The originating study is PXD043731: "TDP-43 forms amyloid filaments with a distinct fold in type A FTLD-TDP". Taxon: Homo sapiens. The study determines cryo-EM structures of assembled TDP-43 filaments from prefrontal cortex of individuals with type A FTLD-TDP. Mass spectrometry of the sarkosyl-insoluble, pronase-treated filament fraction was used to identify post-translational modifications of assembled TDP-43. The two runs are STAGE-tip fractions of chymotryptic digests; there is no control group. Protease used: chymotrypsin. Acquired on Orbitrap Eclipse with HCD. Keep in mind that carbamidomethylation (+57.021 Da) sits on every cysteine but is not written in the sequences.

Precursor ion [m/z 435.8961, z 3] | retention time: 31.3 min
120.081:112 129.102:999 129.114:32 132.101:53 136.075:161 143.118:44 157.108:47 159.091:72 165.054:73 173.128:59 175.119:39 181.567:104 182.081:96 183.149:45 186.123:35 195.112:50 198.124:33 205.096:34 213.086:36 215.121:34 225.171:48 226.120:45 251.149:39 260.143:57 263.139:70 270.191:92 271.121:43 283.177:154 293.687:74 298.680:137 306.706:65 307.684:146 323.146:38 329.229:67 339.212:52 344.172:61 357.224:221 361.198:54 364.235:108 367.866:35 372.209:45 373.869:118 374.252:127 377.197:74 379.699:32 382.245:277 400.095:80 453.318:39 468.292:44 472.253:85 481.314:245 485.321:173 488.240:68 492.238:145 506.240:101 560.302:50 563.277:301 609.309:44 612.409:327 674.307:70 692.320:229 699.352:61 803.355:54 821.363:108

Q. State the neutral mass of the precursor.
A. 1304.666 Da, where the mass equals 3 times (m/z − 1.00728).

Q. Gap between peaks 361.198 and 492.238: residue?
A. The gap comes to 131.040. The residue that fits is methionine (M), residue mass 131.040.

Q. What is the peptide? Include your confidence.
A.
1. RISKEEAMRW (confidence 99%)

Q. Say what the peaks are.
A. 563.277 (y4) | 692.320 (y5) | 357.224 (b3) | 485.321 (b4) | 307.684 (b5++) | 492.238 (y3) | 298.680 (b5-H2O++) | 821.363 (y6) | 270.191 (b2) | 159.091 (imm(W)) | 674.307 (y5-H2O) | 329.229 (a3) | 344.172 (y2-NH3) | 803.355 (y6-H2O) | 361.198 (y2) | 339.212 (b3-H2O) | 372.209 (b6++) | 468.292 (b4-NH3) | 205.096 (y1) | 129.114 (a1)

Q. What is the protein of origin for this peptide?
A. Large ribosomal subunit protein uL5 (RPL11, P62913), residues 156 to 165.

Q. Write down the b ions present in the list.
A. b2, b3, b4, b5 and b6.